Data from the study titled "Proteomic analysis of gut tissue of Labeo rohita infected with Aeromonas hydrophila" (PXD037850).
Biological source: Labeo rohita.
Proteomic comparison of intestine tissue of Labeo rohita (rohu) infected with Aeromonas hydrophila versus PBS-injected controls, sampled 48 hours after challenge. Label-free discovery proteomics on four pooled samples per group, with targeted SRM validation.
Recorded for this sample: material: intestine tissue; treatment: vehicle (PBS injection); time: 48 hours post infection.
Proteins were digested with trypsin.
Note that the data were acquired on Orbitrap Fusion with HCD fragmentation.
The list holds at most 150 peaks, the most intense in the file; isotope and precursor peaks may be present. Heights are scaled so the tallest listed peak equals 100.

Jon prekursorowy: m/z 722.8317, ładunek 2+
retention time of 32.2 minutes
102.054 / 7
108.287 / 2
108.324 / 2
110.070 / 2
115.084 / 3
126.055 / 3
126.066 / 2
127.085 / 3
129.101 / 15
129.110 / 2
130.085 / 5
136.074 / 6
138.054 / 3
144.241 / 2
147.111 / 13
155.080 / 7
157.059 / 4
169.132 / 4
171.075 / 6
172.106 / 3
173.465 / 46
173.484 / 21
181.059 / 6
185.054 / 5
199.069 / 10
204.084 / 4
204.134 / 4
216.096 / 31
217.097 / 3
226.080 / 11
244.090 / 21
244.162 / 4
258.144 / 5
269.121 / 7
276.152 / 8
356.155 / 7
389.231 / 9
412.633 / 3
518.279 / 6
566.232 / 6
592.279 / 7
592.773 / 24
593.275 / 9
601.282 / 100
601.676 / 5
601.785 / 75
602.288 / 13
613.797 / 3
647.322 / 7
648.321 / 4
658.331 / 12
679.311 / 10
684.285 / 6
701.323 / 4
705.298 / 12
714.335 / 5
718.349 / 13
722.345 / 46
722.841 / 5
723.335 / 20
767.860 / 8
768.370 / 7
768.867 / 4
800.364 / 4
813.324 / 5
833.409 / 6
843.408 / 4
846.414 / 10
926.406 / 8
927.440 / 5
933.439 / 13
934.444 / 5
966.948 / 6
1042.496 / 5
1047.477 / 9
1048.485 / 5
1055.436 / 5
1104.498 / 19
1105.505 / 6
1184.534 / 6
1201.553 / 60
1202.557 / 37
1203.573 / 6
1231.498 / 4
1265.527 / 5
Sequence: NEPGNSQAEELEK (99%)
Elemental formula: C58H93N17O26
Calculated mass: 1443.6478 Da
Share of listed intensity explained: 62%
Cleavages seen: 11 of 12
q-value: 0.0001
Residues whose order the peaks leave open: N1-E2
Matched peaks: imm E (102.054) | int PG-CO (127.085) | y1-H2O (129.101) | y1-NH3 (130.085) | y1 (147.111) | int PG (155.080) | a2 (216.096) | a2 iso1 (217.097) | b2-H2O (226.080) | b2 (244.090) | y2-H2O (258.144) | int PGN (269.121) | y2 (276.152) | int PGNS (356.155) | y3 (389.231) | y4 (518.279) | y11-H2O^2 (592.279) | y11-NH3^2 (592.773) | y11-NH3^2 iso1 (593.275) | y11^2 (601.282) | y11^2 iso1 (601.785) | y11^2 iso2 (602.288) | y5 (647.322) | y5 iso1 (648.321) | y6-NH3 (701.323) | y6 (718.349) | y7 (846.414) | y8 (933.439) | y8 iso1 (934.444) | y9 (1047.477) | y9 iso1 (1048.485) | y10 (1104.498) | y10 iso1 (1105.505) | y11-NH3 (1184.534) | y11 (1201.553) | y11 iso1 (1202.557)